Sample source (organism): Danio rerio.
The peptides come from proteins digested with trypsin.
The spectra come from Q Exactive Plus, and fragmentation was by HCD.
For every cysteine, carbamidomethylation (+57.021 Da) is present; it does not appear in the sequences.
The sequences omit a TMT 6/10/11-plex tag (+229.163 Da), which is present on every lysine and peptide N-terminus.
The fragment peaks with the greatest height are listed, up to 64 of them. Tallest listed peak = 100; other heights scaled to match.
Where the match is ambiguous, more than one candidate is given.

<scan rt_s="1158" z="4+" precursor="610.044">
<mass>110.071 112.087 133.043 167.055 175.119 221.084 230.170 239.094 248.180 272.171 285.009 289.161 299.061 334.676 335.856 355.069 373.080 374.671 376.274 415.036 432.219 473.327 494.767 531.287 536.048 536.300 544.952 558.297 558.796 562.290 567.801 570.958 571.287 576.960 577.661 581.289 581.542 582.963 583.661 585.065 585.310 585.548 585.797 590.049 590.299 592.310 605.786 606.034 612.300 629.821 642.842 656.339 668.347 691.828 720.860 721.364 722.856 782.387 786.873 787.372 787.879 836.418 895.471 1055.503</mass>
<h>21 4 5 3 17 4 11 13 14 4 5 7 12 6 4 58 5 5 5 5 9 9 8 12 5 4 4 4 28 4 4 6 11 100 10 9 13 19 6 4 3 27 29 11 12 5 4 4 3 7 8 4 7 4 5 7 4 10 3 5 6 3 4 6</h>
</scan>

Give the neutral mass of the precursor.
Take the m/z, subtract 1.00728, multiply what remains by 4, and you get 2436.147 Da.

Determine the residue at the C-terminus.
Residue: arginine (R).

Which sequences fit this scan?
DKCGS[+79.9663]QPACLNHVQER (0.99)

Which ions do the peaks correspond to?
{"175.119": "y1 +R", "432.219": "y3 +QE", "531.287": "y4 +V", "668.347": "y5 +H", "334.676": "y5++", "782.387": "y6 +N", "895.471": "y7 +L", "1055.503": "y8 +C", "612.300": "y10++ +PA", "691.828": "b8++", "494.767": "b5-H3PO4++", "558.796": "b6-H3PO4++", "642.842": "b8-H3PO4++", "722.856": "b9-H3PO4++", "836.418": "b11-H3PO4++", "585.548": "p-H3PO4++++", "605.786": "p-NH3++++", "110.071": "Imm-H", "112.087": "Imm-R-NH3", "133.043": "Imm-C(cam)", "230.170": "cleaved tag", "585.797": "p-H3PO4++++ iso1", "606.034": "p-NH3++++ iso1"}

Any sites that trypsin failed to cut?
Total missed: 1 (after K2).

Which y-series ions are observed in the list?
y1, y3, y4, y5, y6, y7, y8 and y10.

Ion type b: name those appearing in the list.
b8.

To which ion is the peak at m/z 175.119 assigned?
m/z 175.119 is assigned as y1, that is, the last residue (R), charge 1+.